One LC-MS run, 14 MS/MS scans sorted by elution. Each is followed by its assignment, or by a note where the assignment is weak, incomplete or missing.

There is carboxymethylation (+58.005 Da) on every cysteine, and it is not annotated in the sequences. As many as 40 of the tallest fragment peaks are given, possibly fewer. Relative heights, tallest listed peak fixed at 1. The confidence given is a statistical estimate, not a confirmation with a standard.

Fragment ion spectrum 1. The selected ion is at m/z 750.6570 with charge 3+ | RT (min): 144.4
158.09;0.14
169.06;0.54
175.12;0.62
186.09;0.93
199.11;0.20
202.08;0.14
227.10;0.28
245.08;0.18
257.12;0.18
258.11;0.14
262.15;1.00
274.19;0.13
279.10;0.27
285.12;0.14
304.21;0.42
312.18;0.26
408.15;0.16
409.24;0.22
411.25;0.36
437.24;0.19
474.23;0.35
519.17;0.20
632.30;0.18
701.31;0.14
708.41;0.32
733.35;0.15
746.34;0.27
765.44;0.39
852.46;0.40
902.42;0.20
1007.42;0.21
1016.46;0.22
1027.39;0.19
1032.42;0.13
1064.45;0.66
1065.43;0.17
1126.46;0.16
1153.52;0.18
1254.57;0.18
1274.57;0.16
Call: GQAGEYECVTHNGVNSAPDSR with an M+1 precursor (secure)
Chemical formula: C90H137N29O37S; Measured neutral mass: 2248.949 Da (M+1 peak)
Ion assignments:
158.09;0.14 a2
169.06;0.54 b2-NH3
175.12;0.62 y1
186.09;0.93 b2
199.11;0.20 n/a
202.08;0.14 internal NS
227.10;0.28 n/a
245.08;0.18 n/a
257.12;0.18 b3
258.11;0.14 internal AGE
262.15;1.00 y2
274.19;0.13 n/a
279.10;0.27 n/a
285.12;0.14 n/a
304.21;0.42 n/a
312.18;0.26 n/a
408.15;0.16 n/a
409.24;0.22 n/a
411.25;0.36 n/a
437.24;0.19 n/a
474.23;0.35 y4
519.17;0.20 n/a
632.30;0.18 y6
701.31;0.14 n/a
708.41;0.32 n/a
733.35;0.15 n/a
746.34;0.27 y7
765.44;0.39 n/a
852.46;0.40 n/a
902.42;0.20 y9
1007.42;0.21 n/a
1016.46;0.22 y10
1027.39;0.19 n/a
1032.42;0.13 y19++
1064.45;0.66 n/a
1065.43;0.17 n/a
1126.46;0.16 n/a
1153.52;0.18 y11
1254.57;0.18 y12
1274.57;0.16 n/a

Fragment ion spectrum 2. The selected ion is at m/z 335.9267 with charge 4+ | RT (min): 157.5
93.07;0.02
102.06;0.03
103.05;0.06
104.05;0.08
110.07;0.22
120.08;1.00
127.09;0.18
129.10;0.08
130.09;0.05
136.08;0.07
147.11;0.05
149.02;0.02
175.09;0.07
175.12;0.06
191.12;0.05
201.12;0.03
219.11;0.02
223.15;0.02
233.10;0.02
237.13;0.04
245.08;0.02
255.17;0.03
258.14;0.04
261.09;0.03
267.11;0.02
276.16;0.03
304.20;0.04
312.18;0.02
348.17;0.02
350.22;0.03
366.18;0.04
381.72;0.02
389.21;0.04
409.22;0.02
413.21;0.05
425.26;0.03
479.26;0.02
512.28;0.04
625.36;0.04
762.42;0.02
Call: FAMEVHIVHEK with an M+1 precursor (secure)
Chemical formula: C61H94N16O16S; Measured neutral mass: 1339.678 Da (M+1 peak)
Ion assignments:
93.07;0.02 n/a
102.06;0.03 imm E
103.05;0.06 n/a
104.05;0.08 imm M
110.07;0.22 imm H
120.08;1.00 imm F
127.09;0.18 n/a
129.10;0.08 y1-H2O
130.09;0.05 y1-NH3
136.08;0.07 n/a
147.11;0.05 y1
149.02;0.02 n/a
175.09;0.07 n/a
175.12;0.06 n/a
191.12;0.05 a2
201.12;0.03 n/a
219.11;0.02 b2
223.15;0.02 n/a
233.10;0.02 internal ME-CO
237.13;0.04 internal VH
245.08;0.02 n/a
255.17;0.03 n/a
258.14;0.04 y2-H2O
261.09;0.03 internal ME
267.11;0.02 internal HE
276.16;0.03 y2
304.20;0.04 n/a
312.18;0.02 n/a
348.17;0.02 internal EVH-H2O
350.22;0.03 internal VHI
366.18;0.04 internal EVH
381.72;0.02 y6++
389.21;0.04 n/a
409.22;0.02 n/a
413.21;0.05 y3
425.26;0.03 n/a
479.26;0.02 internal EVHI
512.28;0.04 y4
625.36;0.04 y5
762.42;0.02 y6

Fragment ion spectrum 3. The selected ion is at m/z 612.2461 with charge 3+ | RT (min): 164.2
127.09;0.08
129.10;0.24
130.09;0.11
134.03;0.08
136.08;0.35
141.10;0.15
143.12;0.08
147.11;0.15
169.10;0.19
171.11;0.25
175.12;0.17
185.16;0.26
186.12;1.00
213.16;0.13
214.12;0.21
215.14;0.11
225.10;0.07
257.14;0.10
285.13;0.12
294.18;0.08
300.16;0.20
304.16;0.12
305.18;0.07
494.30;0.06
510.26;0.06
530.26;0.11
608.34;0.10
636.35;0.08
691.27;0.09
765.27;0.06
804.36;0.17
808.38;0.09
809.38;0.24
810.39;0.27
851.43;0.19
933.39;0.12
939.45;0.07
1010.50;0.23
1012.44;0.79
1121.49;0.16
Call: HFMSCTHELCPEER (probable)
Chemical formula: C75H111N21O27S3; Measured neutral mass: 1833.716 Da
Ion assignments:
127.09;0.08 n/a
129.10;0.24 n/a
130.09;0.11 n/a
134.03;0.08 n/a
136.08;0.35 n/a
141.10;0.15 n/a
143.12;0.08 n/a
147.11;0.15 n/a
169.10;0.19 n/a
171.11;0.25 n/a
175.12;0.17 y1
185.16;0.26 n/a
186.12;1.00 n/a
213.16;0.13 n/a
214.12;0.21 n/a
215.14;0.11 n/a
225.10;0.07 n/a
257.14;0.10 a2
285.13;0.12 b2
294.18;0.08 n/a
300.16;0.20 n/a
304.16;0.12 y2
305.18;0.07 n/a
494.30;0.06 n/a
510.26;0.06 n/a
530.26;0.11 y4
608.34;0.10 n/a
636.35;0.08 n/a
691.27;0.09 y5
765.27;0.06 b6
804.36;0.17 y6
808.38;0.09 n/a
809.38;0.24 n/a
810.39;0.27 n/a
851.43;0.19 n/a
933.39;0.12 y7
939.45;0.07 n/a
1010.50;0.23 n/a
1012.44;0.79 n/a
1121.49;0.16 n/a

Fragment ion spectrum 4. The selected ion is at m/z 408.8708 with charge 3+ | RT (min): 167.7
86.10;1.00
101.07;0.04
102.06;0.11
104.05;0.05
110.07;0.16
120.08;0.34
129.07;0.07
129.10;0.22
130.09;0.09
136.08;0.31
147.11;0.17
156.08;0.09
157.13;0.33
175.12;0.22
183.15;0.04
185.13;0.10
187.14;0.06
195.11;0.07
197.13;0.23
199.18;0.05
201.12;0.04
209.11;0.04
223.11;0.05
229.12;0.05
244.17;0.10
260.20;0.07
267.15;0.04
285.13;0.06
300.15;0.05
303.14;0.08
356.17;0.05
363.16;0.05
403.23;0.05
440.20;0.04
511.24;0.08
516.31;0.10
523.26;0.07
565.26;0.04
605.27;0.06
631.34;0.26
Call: QIEETLAHFH (favoured); alternatively TRGDKGSFNDK (outside chance)
The fragments do not clearly separate these candidates.
Measured neutral mass: 1223.591 Da
Ion assignments for the first candidate:
86.10;1.00 imm L/I
101.07;0.04 a1
102.06;0.11 imm E
104.05;0.05 n/a
110.07;0.16 imm H
120.08;0.34 imm F
129.07;0.07 n/a
129.10;0.22 n/a
130.09;0.09 n/a
136.08;0.31 n/a
147.11;0.17 n/a
156.08;0.09 y1
157.13;0.33 n/a
175.12;0.22 n/a
183.15;0.04 n/a
185.13;0.10 n/a
187.14;0.06 n/a
195.11;0.07 n/a
197.13;0.23 n/a
199.18;0.05 n/a
201.12;0.04 n/a
209.11;0.04 n/a
223.11;0.05 n/a
229.12;0.05 n/a
244.17;0.10 n/a
260.20;0.07 n/a
267.15;0.04 n/a
285.13;0.06 y2-H2O
300.15;0.05 n/a
303.14;0.08 y2
356.17;0.05 internal AHF
363.16;0.05 n/a
403.23;0.05 n/a
440.20;0.04 y3
511.24;0.08 y4
516.31;0.10 n/a
523.26;0.07 n/a
565.26;0.04 n/a
605.27;0.06 n/a
631.34;0.26 n/a

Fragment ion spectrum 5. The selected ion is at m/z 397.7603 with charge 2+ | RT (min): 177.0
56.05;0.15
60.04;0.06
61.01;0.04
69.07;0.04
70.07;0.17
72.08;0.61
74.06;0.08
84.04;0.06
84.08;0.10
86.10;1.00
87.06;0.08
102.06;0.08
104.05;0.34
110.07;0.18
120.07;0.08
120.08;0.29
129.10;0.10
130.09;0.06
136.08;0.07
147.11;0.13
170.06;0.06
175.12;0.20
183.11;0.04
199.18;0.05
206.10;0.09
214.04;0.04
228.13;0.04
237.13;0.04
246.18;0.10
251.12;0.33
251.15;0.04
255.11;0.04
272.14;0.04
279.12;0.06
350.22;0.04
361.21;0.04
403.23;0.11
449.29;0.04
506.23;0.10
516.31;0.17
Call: no confident match
Measured neutral mass: 793.506 Da

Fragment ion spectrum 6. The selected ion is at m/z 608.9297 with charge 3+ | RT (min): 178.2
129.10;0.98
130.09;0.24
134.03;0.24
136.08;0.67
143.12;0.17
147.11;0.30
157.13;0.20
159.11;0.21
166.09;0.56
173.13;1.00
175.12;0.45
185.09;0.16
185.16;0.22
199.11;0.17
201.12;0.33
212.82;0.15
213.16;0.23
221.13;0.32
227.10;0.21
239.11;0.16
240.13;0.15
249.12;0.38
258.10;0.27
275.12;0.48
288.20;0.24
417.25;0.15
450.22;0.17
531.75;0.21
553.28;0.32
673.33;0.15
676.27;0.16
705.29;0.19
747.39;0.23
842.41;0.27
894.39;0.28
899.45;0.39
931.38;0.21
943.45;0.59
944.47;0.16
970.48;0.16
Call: SLQHSPEDPEKYSCF (probable)
Chemical formula: C79H113N19O29S; Measured neutral mass: 1823.767 Da
Ion assignments:
129.10;0.98 n/a
130.09;0.24 n/a
134.03;0.24 n/a
136.08;0.67 imm Y
143.12;0.17 n/a
147.11;0.30 n/a
157.13;0.20 n/a
159.11;0.21 n/a
166.09;0.56 y1
173.13;1.00 a2
175.12;0.45 n/a
185.09;0.16 n/a
185.16;0.22 n/a
199.11;0.17 n/a
201.12;0.33 b2
212.82;0.15 n/a
213.16;0.23 n/a
221.13;0.32 n/a
227.10;0.21 n/a
239.11;0.16 n/a
240.13;0.15 n/a
249.12;0.38 n/a
258.10;0.27 n/a
275.12;0.48 n/a
288.20;0.24 n/a
417.25;0.15 n/a
450.22;0.17 n/a
531.75;0.21 n/a
553.28;0.32 b5
673.33;0.15 n/a
676.27;0.16 n/a
705.29;0.19 y5
747.39;0.23 n/a
842.41;0.27 n/a
894.39;0.28 b8
899.45;0.39 n/a
931.38;0.21 y7
943.45;0.59 n/a
944.47;0.16 n/a
970.48;0.16 n/a

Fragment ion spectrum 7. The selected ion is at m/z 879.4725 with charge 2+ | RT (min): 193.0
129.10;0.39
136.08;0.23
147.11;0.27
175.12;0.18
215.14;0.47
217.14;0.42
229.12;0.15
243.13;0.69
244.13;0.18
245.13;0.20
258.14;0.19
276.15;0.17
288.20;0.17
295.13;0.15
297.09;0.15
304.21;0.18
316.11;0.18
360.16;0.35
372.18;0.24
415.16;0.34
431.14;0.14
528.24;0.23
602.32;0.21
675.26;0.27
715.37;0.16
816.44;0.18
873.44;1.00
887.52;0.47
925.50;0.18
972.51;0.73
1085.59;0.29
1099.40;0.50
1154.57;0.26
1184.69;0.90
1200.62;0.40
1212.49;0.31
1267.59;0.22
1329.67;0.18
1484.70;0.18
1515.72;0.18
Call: IEESNPSLAQDTVIIK with an M+1 precursor (probable)
Chemical formula: C76H129N19O28; Measured neutral mass: 1756.930 Da (M+1 peak)
Ion assignments:
129.10;0.39 y1-H2O
136.08;0.23 n/a
147.11;0.27 y1
175.12;0.18 n/a
215.14;0.47 a2
217.14;0.42 n/a
229.12;0.15 n/a
243.13;0.69 b2
244.13;0.18 n/a
245.13;0.20 n/a
258.14;0.19 n/a
276.15;0.17 n/a
288.20;0.17 n/a
295.13;0.15 n/a
297.09;0.15 n/a
304.21;0.18 n/a
316.11;0.18 n/a
360.16;0.35 n/a
372.18;0.24 b3
415.16;0.34 n/a
431.14;0.14 n/a
528.24;0.23 n/a
602.32;0.21 n/a
675.26;0.27 n/a
715.37;0.16 n/a
816.44;0.18 n/a
873.44;1.00 n/a
887.52;0.47 y8
925.50;0.18 n/a
972.51;0.73 n/a
1085.59;0.29 n/a
1099.40;0.50 n/a
1154.57;0.26 n/a
1184.69;0.90 y11
1200.62;0.40 n/a
1212.49;0.31 n/a
1267.59;0.22 b12-H2O
1329.67;0.18 n/a
1484.70;0.18 n/a
1515.72;0.18 n/a

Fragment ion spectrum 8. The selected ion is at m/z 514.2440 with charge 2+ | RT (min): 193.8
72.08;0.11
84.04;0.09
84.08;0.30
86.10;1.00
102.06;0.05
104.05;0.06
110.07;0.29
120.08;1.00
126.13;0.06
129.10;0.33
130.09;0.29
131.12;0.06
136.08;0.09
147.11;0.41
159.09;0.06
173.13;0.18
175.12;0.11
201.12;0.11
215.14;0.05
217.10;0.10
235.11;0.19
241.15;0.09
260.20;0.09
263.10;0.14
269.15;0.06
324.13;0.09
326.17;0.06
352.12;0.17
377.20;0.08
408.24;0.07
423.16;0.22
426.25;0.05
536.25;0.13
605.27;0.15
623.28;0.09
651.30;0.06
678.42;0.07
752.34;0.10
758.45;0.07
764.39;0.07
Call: FDLCLTEK with an M+1 precursor (secure)
Chemical formula: C45H71N9O16S; Measured neutral mass: 1026.473 Da (M+1 peak)
Ion assignments:
72.08;0.11 n/a
84.04;0.09 imm E-H2O
84.08;0.30 imm K-NH3
86.10;1.00 imm L/I
102.06;0.05 imm E
104.05;0.06 n/a
110.07;0.29 n/a
120.08;1.00 imm F
126.13;0.06 n/a
129.10;0.33 y1-H2O
130.09;0.29 y1-NH3
131.12;0.06 n/a
136.08;0.09 n/a
147.11;0.41 y1
159.09;0.06 n/a
173.13;0.18 n/a
175.12;0.11 n/a
201.12;0.11 n/a
215.14;0.05 internal LT
217.10;0.10 n/a
235.11;0.19 a2
241.15;0.09 n/a
260.20;0.09 n/a
263.10;0.14 b2
269.15;0.06 n/a
324.13;0.09 n/a
326.17;0.06 n/a
352.12;0.17 n/a
377.20;0.08 y3
408.24;0.07 n/a
423.16;0.22 n/a
426.25;0.05 n/a
536.25;0.13 n/a
605.27;0.15 n/a
623.28;0.09 n/a
651.30;0.06 y5
678.42;0.07 n/a
752.34;0.10 n/a
758.45;0.07 n/a
764.39;0.07 y6

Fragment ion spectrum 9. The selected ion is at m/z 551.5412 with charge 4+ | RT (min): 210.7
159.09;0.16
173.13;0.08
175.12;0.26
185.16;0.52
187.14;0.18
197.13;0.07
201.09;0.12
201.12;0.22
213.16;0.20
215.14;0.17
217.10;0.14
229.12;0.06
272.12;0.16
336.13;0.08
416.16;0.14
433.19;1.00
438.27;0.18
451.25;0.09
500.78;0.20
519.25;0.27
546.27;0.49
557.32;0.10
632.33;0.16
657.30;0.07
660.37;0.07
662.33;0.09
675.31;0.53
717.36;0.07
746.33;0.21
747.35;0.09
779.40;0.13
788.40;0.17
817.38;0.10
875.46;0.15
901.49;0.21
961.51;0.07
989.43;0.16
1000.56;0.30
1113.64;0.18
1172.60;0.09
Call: VIGPSHPIQALVGDAAELPCR with an M+2 precursor (secure)
Chemical formula: C96H157N27O30S; Measured neutral mass: 2202.136 Da (M+2 peak)
Ion assignments:
159.09;0.16 n/a
173.13;0.08 n/a
175.12;0.26 y1
185.16;0.52 a2
187.14;0.18 n/a
197.13;0.07 n/a
201.09;0.12 internal AE
201.12;0.22 n/a
213.16;0.20 b2
215.14;0.17 n/a
217.10;0.14 y3++
229.12;0.06 n/a
272.12;0.16 internal VGD
336.13;0.08 y2
416.16;0.14 y3-NH3
433.19;1.00 y3
438.27;0.18 n/a
451.25;0.09 n/a
500.78;0.20 b10++
519.25;0.27 n/a
546.27;0.49 y4
557.32;0.10 b11++
632.33;0.16 n/a
657.30;0.07 y5-H2O
660.37;0.07 n/a
662.33;0.09 n/a
675.31;0.53 y5
717.36;0.07 n/a
746.33;0.21 n/a
747.35;0.09 n/a
779.40;0.13 n/a
788.40;0.17 n/a
817.38;0.10 y7
875.46;0.15 n/a
901.49;0.21 n/a
961.51;0.07 n/a
989.43;0.16 y9
1000.56;0.30 b10
1113.64;0.18 b11
1172.60;0.09 n/a

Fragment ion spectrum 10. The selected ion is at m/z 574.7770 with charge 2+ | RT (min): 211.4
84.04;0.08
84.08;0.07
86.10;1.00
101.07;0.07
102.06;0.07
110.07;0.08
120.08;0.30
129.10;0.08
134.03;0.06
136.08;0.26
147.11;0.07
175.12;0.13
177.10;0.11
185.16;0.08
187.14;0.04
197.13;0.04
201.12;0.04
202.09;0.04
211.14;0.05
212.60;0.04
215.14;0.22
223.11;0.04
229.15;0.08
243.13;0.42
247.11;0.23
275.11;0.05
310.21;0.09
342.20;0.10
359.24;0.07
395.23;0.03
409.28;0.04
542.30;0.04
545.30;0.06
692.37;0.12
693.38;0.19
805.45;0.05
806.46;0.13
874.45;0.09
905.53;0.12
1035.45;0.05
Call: LCGFQFTFK (favoured)
Measured neutral mass: 1147.539 Da
Ion assignments:
84.04;0.08 imm Q-NH3
84.08;0.07 imm K-NH3
86.10;1.00 imm L/I
101.07;0.07 imm Q
102.06;0.07 n/a
110.07;0.08 n/a
120.08;0.30 imm F
129.10;0.08 y1-H2O
134.03;0.06 n/a
136.08;0.26 n/a
147.11;0.07 y1
175.12;0.13 n/a
177.10;0.11 n/a
185.16;0.08 n/a
187.14;0.04 n/a
197.13;0.04 n/a
201.12;0.04 n/a
202.09;0.04 n/a
211.14;0.05 n/a
212.60;0.04 n/a
215.14;0.22 n/a
223.11;0.04 n/a
229.15;0.08 n/a
243.13;0.42 n/a
247.11;0.23 a2
275.11;0.05 b2
310.21;0.09 n/a
342.20;0.10 n/a
359.24;0.07 n/a
395.23;0.03 y3
409.28;0.04 n/a
542.30;0.04 y4
545.30;0.06 n/a
692.37;0.12 n/a
693.38;0.19 n/a
805.45;0.05 n/a
806.46;0.13 n/a
874.45;0.09 y7
905.53;0.12 n/a
1035.45;0.05 y8

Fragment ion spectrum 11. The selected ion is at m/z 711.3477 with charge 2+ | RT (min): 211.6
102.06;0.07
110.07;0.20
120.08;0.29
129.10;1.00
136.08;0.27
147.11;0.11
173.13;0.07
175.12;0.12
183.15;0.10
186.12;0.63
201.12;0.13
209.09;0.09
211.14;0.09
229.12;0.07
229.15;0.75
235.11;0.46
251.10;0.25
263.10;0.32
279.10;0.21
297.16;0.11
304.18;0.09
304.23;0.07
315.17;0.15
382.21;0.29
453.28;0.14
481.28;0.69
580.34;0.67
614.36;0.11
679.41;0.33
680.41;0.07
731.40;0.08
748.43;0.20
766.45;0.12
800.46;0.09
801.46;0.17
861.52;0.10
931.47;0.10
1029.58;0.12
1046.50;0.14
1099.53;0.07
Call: DFLDAELENDIK (favoured)
Measured neutral mass: 1420.681 Da
Ion assignments:
102.06;0.07 imm E
110.07;0.20 n/a
120.08;0.29 imm F
129.10;1.00 y1-H2O
136.08;0.27 n/a
147.11;0.11 y1
173.13;0.07 n/a
175.12;0.12 n/a
183.15;0.10 n/a
186.12;0.63 n/a
201.12;0.13 n/a
209.09;0.09 n/a
211.14;0.09 n/a
229.12;0.07 n/a
229.15;0.75 n/a
235.11;0.46 a2
251.10;0.25 n/a
263.10;0.32 b2
279.10;0.21 n/a
297.16;0.11 n/a
304.18;0.09 n/a
304.23;0.07 n/a
315.17;0.15 n/a
382.21;0.29 n/a
453.28;0.14 n/a
481.28;0.69 n/a
580.34;0.67 n/a
614.36;0.11 n/a
679.41;0.33 n/a
680.41;0.07 n/a
731.40;0.08 y6
748.43;0.20 n/a
766.45;0.12 n/a
800.46;0.09 n/a
801.46;0.17 n/a
861.52;0.10 n/a
931.47;0.10 y8
1029.58;0.12 n/a
1046.50;0.14 y9
1099.53;0.07 n/a

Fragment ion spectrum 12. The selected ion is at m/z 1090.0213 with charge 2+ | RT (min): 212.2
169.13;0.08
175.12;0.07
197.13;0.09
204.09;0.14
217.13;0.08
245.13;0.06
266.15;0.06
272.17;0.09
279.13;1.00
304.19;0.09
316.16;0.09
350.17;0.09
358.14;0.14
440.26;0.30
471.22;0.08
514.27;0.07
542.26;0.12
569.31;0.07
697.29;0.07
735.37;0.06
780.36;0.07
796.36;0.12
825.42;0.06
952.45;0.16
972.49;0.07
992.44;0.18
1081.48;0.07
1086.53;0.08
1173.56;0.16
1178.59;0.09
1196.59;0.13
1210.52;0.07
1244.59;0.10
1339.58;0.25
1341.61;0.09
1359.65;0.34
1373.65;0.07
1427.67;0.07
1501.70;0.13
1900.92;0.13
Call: ATPSAGHLSSSSIYPVCLAPY (probable)
Chemical formula: C97H147N23O32S; Measured neutral mass: 2178.028 Da
Ion assignments:
169.13;0.08 n/a
175.12;0.07 n/a
197.13;0.09 n/a
204.09;0.14 n/a
217.13;0.08 n/a
245.13;0.06 n/a
266.15;0.06 n/a
272.17;0.09 n/a
279.13;1.00 y2
304.19;0.09 n/a
316.16;0.09 n/a
350.17;0.09 y3
358.14;0.14 internal PVC
440.26;0.30 n/a
471.22;0.08 internal PVCL
514.27;0.07 n/a
542.26;0.12 b12++
569.31;0.07 n/a
697.29;0.07 n/a
735.37;0.06 b8
780.36;0.07 n/a
796.36;0.12 n/a
825.42;0.06 n/a
952.45;0.16 n/a
972.49;0.07 n/a
992.44;0.18 n/a
1081.48;0.07 n/a
1086.53;0.08 n/a
1173.56;0.16 n/a
1178.59;0.09 b13-H2O
1196.59;0.13 b13
1210.52;0.07 n/a
1244.59;0.10 n/a
1339.58;0.25 n/a
1341.61;0.09 n/a
1359.65;0.34 b14
1373.65;0.07 n/a
1427.67;0.07 n/a
1501.70;0.13 n/a
1900.92;0.13 b19

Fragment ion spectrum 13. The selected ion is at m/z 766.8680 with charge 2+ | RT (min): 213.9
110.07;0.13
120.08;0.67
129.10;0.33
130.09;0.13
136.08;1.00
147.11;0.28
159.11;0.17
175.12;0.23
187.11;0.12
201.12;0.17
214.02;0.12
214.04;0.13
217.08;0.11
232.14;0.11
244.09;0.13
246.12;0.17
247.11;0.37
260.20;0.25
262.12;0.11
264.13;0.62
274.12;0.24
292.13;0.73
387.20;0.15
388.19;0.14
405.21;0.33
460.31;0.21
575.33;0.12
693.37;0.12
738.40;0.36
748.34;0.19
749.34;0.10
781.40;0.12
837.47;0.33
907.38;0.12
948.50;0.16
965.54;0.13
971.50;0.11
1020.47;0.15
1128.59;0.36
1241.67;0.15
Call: GLNEVLDEVCLDR (uncertain); alternatively ESAERGPSTARSER (outside chance)
The fragments do not clearly separate these candidates.
Measured neutral mass: 1531.721 Da
Ion assignments for the first candidate:
110.07;0.13 n/a
120.08;0.67 n/a
129.10;0.33 n/a
130.09;0.13 n/a
136.08;1.00 n/a
147.11;0.28 n/a
159.11;0.17 n/a
175.12;0.23 y1
187.11;0.12 n/a
201.12;0.17 n/a
214.02;0.12 n/a
214.04;0.13 n/a
217.08;0.11 n/a
232.14;0.11 n/a
244.09;0.13 n/a
246.12;0.17 n/a
247.11;0.37 n/a
260.20;0.25 n/a
262.12;0.11 n/a
264.13;0.62 n/a
274.12;0.24 n/a
292.13;0.73 n/a
387.20;0.15 n/a
388.19;0.14 n/a
405.21;0.33 n/a
460.31;0.21 n/a
575.33;0.12 n/a
693.37;0.12 n/a
738.40;0.36 n/a
748.34;0.19 n/a
749.34;0.10 n/a
781.40;0.12 n/a
837.47;0.33 n/a
907.38;0.12 y7
948.50;0.16 n/a
965.54;0.13 n/a
971.50;0.11 n/a
1020.47;0.15 y8
1128.59;0.36 n/a
1241.67;0.15 n/a

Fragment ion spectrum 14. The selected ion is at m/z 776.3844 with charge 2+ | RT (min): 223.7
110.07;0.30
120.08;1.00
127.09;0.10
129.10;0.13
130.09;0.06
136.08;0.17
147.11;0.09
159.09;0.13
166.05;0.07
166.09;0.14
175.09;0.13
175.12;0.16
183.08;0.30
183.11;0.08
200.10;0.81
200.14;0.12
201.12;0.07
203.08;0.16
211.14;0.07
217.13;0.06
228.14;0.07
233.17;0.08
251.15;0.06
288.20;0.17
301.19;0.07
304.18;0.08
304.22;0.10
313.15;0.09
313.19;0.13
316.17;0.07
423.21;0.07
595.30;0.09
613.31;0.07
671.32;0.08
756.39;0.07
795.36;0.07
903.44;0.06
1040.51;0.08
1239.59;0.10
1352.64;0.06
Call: AQLADSFHLQQFF (uncertain)
Measured neutral mass: 1550.754 Da
Ion assignments:
110.07;0.30 imm H
120.08;1.00 imm F
127.09;0.10 n/a
129.10;0.13 n/a
130.09;0.06 n/a
136.08;0.17 n/a
147.11;0.09 n/a
159.09;0.13 n/a
166.05;0.07 n/a
166.09;0.14 y1
175.09;0.13 n/a
175.12;0.16 n/a
183.08;0.30 b2-NH3
183.11;0.08 n/a
200.10;0.81 b2
200.14;0.12 n/a
201.12;0.07 n/a
203.08;0.16 n/a
211.14;0.07 n/a
217.13;0.06 n/a
228.14;0.07 n/a
233.17;0.08 n/a
251.15;0.06 internal HL
288.20;0.17 n/a
301.19;0.07 n/a
304.18;0.08 n/a
304.22;0.10 n/a
313.15;0.09 y2
313.19;0.13 b3
316.17;0.07 n/a
423.21;0.07 n/a
595.30;0.09 n/a
613.31;0.07 n/a
671.32;0.08 n/a
756.39;0.07 n/a
795.36;0.07 n/a
903.44;0.06 n/a
1040.51;0.08 n/a
1239.59;0.10 b11
1352.64;0.06 y11

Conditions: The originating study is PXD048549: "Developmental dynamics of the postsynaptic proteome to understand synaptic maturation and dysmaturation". Organisms in this study: Callithrix jacchus and Mus musculus. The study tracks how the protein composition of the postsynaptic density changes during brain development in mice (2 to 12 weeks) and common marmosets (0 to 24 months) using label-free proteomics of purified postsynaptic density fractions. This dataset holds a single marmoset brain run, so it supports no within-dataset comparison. Postsynaptic density purified by differential and sucrose gradient centrifugation; reduction, carboxymethylation, desalting, trypsin digestion; nano-LC C18 250 min gradient on Q Exactive HF-X, positive mode, top-10 data-dependent acquisition, label-free quantification. Conditions of this sample: health: normal; time: adult; extract: postsynaptic density fraction. The protease used was trypsin. Instrument used: Q Exactive HF-X. Fragmentation used: HCD.